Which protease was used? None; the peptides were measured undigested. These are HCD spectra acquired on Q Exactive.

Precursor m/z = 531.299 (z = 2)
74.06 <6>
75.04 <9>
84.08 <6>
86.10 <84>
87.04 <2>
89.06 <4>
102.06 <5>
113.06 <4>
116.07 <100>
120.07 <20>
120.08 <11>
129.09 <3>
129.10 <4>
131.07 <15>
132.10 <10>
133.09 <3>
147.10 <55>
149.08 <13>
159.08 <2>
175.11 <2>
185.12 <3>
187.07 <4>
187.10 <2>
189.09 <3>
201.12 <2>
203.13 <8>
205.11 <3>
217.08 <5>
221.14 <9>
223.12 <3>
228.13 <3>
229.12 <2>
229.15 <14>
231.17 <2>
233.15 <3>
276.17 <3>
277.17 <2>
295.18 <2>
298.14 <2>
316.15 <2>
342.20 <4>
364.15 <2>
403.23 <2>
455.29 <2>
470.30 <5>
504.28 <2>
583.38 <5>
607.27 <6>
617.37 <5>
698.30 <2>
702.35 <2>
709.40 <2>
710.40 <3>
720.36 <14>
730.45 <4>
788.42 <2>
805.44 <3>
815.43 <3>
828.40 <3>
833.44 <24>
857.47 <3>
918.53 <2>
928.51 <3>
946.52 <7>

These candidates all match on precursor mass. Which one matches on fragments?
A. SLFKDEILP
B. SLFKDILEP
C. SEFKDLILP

Candidate C.

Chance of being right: 0.99
Ions assigned:
  116.07 y(1)
  86.10 immonium L/I
  833.44 b(7)
  720.36 b(6)
  229.15 y(2)
  120.08 immonium F
  946.52 b(8)
  84.08 immonium K-NH3
  607.27 b(5)
  102.06 immonium E
  217.08 b(2)
  470.30 KDLI internal
  342.20 DLI internal
  805.44 a(7)
  189.09 a(2)
  815.43 b(7)-H2O
  276.17 FK internal
  928.51 b(8)-H2O
  455.29 DLIL internal
  229.12 DL internal
  504.28 FKDL internal
  918.53 a(8)
  201.12 DL-CO internal
  702.35 b(6)-H2O
  364.15 b(3)